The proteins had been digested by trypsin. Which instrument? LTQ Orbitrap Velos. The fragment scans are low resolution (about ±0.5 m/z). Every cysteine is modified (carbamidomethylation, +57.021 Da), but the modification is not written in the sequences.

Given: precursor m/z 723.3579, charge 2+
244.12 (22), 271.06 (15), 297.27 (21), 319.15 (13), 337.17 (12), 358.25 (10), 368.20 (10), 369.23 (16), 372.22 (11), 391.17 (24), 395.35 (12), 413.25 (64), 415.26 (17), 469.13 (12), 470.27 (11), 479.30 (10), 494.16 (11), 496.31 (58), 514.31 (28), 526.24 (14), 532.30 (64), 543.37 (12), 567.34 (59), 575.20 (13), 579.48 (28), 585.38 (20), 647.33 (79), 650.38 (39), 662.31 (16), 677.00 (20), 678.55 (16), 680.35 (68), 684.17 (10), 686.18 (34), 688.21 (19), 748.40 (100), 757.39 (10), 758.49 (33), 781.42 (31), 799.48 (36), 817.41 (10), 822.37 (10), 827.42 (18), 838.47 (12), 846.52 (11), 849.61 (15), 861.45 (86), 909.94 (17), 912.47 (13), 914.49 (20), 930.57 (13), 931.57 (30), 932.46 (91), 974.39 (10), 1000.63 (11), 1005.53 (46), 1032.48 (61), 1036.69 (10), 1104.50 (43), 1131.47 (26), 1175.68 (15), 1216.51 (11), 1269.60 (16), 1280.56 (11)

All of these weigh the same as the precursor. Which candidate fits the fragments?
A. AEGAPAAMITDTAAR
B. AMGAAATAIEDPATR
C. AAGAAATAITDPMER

C, i.e. AAGAAATAITDPMER. The b and y ion matches total 1 for A, 2 for B and 14 for C.

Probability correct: 0.99
Ions assigned: 748.40 [y6], 932.46 [y8], 861.45 [y7], 647.33 [y5], 413.25 [b6], 532.30 [y4], 567.34 [b8-H2O], 496.31 [b7-H2O], 1104.50 [y10], 799.48 [b10], 781.42 [b10-H2O], 514.31 [b7], 585.38 [b8], 914.49 [b11], 271.06 [b4], 1175.68 [y11]